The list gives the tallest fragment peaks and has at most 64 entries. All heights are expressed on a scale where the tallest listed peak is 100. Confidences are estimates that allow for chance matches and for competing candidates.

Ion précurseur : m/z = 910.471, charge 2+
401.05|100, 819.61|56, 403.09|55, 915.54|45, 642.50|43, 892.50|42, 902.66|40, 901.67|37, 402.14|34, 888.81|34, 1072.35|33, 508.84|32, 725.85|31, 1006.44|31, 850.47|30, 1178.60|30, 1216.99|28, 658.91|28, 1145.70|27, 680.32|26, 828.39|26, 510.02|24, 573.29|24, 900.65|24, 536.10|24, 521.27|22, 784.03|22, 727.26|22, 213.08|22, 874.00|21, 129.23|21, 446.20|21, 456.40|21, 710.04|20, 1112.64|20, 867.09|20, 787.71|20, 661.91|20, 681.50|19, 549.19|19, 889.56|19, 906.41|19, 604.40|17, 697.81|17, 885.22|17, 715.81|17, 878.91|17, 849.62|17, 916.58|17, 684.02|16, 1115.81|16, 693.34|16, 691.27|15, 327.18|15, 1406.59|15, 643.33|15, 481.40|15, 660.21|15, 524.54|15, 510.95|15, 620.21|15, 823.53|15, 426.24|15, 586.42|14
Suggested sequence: KEFGAATTVSWPVGQGGK (0.90)
Molecular formula: C82H126N22O25
Calculated mass: 1818.9264 Da
Cleavages seen: 6 of 17
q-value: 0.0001
Residues the ladder does not order: K1-A6, T8-V9, P12-V13, G14-K18
Fragment annotation:
ion	m/z
y1-H2O	129.23
y5	446.20
b6-H2O	586.42
b6	604.40
y7	642.50
y7 13C	643.33
y8	828.39
prec-H2O^2	901.67
y9	915.54
y9 13C	916.58
y11	1115.81
b11	1178.60

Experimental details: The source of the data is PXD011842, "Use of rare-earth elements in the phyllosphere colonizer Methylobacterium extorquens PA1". Organism(s): Methylorubrum extorquens PA1. The sample: strain: PA1; material: bacterial cells; setting: in planta (Arabidopsis thaliana phyllosphere). For digestion, trypsin was used. The fragmentation method was HCD, and the measurements were made on Orbitrap Fusion. Fragment tolerance: 0.5 m/z.